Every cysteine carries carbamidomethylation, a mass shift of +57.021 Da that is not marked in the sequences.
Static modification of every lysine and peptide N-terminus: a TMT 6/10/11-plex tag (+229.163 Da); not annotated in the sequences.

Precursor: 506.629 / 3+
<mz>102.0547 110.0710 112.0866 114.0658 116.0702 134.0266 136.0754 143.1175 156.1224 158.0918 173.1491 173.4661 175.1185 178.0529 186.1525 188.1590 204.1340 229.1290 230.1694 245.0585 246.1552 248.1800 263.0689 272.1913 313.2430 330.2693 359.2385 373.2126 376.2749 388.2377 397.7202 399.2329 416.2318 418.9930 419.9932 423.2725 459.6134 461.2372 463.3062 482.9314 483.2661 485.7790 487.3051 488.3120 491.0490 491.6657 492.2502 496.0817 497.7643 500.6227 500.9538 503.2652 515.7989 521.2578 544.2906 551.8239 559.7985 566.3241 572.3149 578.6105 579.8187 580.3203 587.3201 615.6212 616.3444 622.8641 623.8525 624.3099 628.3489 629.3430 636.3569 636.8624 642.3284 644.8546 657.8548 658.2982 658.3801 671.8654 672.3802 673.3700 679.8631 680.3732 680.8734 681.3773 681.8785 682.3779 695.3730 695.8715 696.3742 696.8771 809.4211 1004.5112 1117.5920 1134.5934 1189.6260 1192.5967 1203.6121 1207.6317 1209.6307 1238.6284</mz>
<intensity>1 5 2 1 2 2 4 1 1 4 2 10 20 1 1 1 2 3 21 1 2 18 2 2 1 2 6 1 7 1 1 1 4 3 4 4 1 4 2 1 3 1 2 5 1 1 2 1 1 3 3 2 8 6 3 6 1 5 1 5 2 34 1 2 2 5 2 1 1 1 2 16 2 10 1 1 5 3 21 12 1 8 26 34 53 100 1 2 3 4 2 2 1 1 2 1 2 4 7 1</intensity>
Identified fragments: 175.12 y1 +R, 246.16 y2 +A, 359.24 y3 +I, 423.27 y5^2+ +KE, 551.82 y7^2+ +QE, 616.34 y8^2+ +E, 416.23 b2 +GE, 544.29 b3 +Q, 515.80 b5^2+ +EK, 580.32 b6^2+ +E, 636.86 b7^2+ +I, 672.38 b8^2+ +A, 158.09 y1-NH3, 229.13 y2-NH3, 628.35 b7-NH3^2+, 388.24 a2, 500.62 precursor-H2O^3+, 500.95 precursor-NH3^3+, 102.05 imm E, 112.09 imm R-NH3, 230.17 cleaved tag
Interpretation: GEQEKEIAR (0.99)
Molecular formula: C59[13C]8H114N16[15N]2O21
Calculated monoisotopic mass: 1516.8615 Da
Intensity explained: 28%
Protein match: Band 7 domain-containing protein (CTHT_0019930, G0S372)
Species: Chaetomium thermophilum

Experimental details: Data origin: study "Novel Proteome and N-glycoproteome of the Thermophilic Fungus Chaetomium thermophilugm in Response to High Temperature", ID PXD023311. Source organism: Thermochaetoides thermophila. Proteins were cut into peptides with trypsin. Instrument used: Q Exactive Plus. Fragmentation used: HCD.